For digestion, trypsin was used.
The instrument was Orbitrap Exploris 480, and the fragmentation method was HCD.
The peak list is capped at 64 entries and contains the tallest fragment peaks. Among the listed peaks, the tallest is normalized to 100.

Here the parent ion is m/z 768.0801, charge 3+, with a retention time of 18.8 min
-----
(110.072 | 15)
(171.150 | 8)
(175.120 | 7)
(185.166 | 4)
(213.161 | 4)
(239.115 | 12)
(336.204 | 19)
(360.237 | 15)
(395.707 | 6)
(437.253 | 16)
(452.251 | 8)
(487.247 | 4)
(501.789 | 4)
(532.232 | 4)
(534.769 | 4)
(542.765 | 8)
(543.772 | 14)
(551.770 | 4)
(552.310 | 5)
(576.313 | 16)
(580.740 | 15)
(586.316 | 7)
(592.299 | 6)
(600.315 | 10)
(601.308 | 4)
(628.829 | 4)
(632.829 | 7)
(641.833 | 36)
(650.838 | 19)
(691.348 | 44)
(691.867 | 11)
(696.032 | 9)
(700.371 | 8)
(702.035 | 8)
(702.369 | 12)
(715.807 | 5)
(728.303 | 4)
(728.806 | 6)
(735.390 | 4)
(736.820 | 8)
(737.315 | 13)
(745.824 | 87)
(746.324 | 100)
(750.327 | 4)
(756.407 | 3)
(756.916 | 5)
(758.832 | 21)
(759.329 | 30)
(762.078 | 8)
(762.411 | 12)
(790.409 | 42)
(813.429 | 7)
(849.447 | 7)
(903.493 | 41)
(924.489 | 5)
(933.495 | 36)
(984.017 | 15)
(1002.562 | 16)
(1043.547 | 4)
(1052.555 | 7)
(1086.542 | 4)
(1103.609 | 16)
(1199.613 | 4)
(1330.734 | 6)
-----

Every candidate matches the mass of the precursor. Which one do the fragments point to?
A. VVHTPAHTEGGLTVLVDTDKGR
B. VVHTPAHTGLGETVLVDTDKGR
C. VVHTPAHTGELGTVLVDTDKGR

Answer: A

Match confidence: 0.99
Fragment matches: 110.072 imm. H, 171.150 a2, 175.120 y1, 185.166 internal-VL-CO, 213.161 internal-VL, 239.115 internal-HT, 336.204 b3, 360.237 y3, 395.707 y7++, 437.253 b4, 452.251 y8++, 501.789 y9++, 534.769 b11-H2O++, 543.772 b11++, 552.310 y10++, 576.313 y5, 600.315 b12++, 641.833 b13-H2O++, 650.838 b13++, 700.371 b14++, 702.035 y20+++, 702.369 y20+++ M+1, 756.916 b15++, 762.078 precursor-H2O+++, 762.411 precursor-NH3+++, 790.409 y7, 849.447 y16++, 903.493 y8, 924.489 y18-H2O++, 933.495 y18++, 984.017 y19++, 1002.562 y9, 1043.547 y20-H2O++, 1052.555 y20++, 1086.542 b11, 1103.609 y10, 1199.613 b12, 1330.734 y13